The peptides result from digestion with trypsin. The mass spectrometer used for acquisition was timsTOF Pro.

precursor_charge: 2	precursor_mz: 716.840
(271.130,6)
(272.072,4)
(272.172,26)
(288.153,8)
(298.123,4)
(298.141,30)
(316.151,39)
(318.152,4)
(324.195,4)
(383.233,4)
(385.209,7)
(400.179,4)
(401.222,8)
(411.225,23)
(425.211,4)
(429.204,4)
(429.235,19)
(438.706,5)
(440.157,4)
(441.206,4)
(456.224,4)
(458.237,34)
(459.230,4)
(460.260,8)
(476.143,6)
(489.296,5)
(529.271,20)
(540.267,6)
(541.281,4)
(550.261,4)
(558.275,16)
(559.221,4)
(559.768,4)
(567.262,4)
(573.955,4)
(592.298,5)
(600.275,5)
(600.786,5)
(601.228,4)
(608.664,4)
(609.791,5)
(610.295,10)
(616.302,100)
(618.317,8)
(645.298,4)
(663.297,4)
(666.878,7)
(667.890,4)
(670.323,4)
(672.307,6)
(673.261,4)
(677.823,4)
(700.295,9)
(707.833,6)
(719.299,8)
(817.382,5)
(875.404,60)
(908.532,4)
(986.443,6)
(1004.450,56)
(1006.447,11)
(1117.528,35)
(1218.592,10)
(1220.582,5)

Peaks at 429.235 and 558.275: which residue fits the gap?
For a gap of 129.040, the match is glutamate (E), with residue mass 129.043.

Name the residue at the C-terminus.
R (arginine).

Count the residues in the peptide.
It has 13 residues.

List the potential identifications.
{"DVTLEC(+57.02)VSAGEPR": "99%"}

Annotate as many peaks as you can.
y2+	272.172
y3+	401.222
y4+	458.237
y5+	529.271
y6+	616.302
y8+	875.404
y9+	1004.450
y10+	1117.528
y11+	1218.592
y11++	609.791
b3+	316.151
b4+	429.235
b5+	558.275
b7+	817.382
y4-NH3+	441.206
y8-H2O++	429.204
y9-H2O+	986.443
y10-H2O++	550.261
y11-H2O++	600.786
b3-H2O+	298.141
b4-H2O+	411.225
b5-H2O+	540.267
b6-H2O+	700.295
a3+	288.153
parent-H2O++	707.833

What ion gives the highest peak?
m/z: 616.302 | Ion: y6+ | Description: the last 6 residues (SAGEPR), charge 1+

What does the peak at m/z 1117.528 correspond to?
m/z 1117.528 is y10+: the last 10 residues (LECVSAGEPR), charge 1+.